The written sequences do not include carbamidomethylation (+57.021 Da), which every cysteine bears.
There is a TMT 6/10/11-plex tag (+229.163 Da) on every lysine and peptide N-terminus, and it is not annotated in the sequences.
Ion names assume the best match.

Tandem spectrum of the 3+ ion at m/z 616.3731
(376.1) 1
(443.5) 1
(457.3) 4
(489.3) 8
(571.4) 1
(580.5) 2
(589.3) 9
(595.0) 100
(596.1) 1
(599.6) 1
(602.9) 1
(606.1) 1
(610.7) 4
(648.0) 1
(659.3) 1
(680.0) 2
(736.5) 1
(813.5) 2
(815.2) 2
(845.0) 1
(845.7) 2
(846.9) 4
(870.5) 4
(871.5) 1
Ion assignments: no ion series assigned
Proposed sequence: unknown

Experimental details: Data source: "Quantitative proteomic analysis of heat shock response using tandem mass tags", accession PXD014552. Sampled organism(s): Saccharomyces cerevisiae. Fragment tolerance: 0.5 m/z.